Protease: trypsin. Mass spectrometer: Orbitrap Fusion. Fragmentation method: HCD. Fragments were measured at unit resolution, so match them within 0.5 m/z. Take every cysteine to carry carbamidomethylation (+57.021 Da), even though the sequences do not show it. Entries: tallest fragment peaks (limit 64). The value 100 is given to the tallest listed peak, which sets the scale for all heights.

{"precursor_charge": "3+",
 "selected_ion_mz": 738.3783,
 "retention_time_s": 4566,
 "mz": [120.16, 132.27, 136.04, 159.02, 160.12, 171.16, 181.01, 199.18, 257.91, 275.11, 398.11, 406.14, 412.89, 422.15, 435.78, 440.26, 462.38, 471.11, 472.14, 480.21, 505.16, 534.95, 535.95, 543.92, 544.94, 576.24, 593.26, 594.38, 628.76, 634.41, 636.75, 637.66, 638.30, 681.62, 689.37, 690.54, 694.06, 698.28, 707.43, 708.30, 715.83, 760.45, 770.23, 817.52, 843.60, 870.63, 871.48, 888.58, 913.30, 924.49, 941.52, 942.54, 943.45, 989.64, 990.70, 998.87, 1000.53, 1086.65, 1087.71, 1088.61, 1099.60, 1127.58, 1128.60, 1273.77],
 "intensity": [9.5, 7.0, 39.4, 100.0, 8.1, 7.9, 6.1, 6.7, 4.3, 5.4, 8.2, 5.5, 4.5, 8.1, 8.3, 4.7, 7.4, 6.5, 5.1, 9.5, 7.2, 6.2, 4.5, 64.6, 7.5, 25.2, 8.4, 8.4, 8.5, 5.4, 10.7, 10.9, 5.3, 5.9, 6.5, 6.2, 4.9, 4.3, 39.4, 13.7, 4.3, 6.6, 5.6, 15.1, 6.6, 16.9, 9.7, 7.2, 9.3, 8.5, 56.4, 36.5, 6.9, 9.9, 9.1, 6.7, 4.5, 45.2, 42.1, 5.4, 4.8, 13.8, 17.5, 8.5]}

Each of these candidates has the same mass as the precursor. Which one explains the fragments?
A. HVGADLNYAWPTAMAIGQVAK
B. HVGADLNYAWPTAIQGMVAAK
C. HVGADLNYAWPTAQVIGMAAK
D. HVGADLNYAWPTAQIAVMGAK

HVGADLNYAWPTAQIAVMGAK, choice D.

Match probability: 0.99
Assignments: 275.11 (y3), 406.14 (y4), 576.24 (y6), 817.52 (y8), 888.58 (y9), 989.64 (y10), 1086.65 (y11), 543.92 (y11++), 636.75 (y12++), 480.21 (b5), 593.26 (b6), 707.43 (b7), 435.78 (b8++), 941.52 (b9), 1127.58 (b10), 534.95 (y11-H2O++), 924.49 (b9-NH3), 870.63 (y9-H2O or b8), 136.04 (immonium Y), 159.02 (immonium W), 708.30 (b7 isotope), 942.54 (b9 isotope)